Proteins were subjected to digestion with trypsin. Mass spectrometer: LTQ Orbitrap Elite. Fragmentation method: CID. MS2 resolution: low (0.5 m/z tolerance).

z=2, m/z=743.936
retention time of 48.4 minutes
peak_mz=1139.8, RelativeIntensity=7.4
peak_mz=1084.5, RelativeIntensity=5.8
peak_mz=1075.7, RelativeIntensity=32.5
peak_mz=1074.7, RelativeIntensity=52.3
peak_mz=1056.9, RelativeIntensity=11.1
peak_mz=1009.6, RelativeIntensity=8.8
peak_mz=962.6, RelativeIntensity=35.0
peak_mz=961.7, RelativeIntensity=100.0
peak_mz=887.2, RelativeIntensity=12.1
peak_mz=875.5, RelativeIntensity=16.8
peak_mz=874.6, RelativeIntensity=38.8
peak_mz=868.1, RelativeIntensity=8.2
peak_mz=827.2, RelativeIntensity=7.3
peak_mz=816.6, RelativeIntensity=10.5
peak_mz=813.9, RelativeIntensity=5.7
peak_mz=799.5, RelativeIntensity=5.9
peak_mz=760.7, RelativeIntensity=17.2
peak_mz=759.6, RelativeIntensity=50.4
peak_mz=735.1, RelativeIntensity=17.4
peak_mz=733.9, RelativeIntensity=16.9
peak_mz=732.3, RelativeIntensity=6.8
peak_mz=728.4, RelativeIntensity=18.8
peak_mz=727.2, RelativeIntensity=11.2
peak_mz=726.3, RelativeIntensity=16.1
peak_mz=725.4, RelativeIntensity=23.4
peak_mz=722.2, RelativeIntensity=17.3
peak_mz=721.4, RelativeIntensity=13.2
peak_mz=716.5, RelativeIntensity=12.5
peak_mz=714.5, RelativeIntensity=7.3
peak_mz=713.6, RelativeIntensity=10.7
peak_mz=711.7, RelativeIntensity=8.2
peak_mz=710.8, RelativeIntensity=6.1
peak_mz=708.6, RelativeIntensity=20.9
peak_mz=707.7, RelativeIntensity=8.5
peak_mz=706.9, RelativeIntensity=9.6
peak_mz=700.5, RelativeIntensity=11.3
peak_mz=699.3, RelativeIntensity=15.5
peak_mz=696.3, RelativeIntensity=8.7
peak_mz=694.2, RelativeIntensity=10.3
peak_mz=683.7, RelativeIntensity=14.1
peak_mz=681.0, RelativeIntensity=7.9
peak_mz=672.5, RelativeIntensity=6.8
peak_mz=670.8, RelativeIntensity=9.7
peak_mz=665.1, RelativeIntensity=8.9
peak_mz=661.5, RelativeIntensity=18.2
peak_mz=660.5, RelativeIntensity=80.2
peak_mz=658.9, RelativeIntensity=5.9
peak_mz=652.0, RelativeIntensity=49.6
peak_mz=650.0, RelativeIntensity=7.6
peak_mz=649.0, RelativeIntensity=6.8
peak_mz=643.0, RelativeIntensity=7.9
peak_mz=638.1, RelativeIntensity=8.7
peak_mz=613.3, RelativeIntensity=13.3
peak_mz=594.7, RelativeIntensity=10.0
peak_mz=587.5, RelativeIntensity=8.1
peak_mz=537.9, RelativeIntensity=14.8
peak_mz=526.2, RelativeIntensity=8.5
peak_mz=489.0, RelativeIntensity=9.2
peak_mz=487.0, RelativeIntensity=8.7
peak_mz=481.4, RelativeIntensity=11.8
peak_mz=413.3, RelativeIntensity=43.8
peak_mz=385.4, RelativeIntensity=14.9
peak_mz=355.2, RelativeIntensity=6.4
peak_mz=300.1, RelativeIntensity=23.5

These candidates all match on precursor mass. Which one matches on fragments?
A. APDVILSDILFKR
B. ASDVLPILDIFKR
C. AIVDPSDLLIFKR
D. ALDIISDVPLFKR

The answer is D. Matched b and y ions by option: 2 for A, 3 for B, 2 for C and 16 for D.

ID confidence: 99%
Peak annotations: 660.5 -> y5 | 759.6 -> y6 | 874.6 -> y7 | 961.7 -> y8 | 481.4 -> y8 2+ | 1074.7 -> y9 | 537.9 -> y9 2+ | 594.7 -> y10 2+ | 652.0 -> y11 2+ | 708.6 -> y12 2+ | 300.1 -> b3 | 413.3 -> b4 | 613.3 -> b6 | 728.4 -> b7 | 643.0 -> y11-H2O 2+ | 799.5 -> a8 | 735.1 -> p-H2O 2+ | 661.5 -> y5 iso1 | 760.7 -> y6 iso1 | 875.5 -> y7 iso1 | 962.6 -> y8 iso1 | 1075.7 -> y9 iso1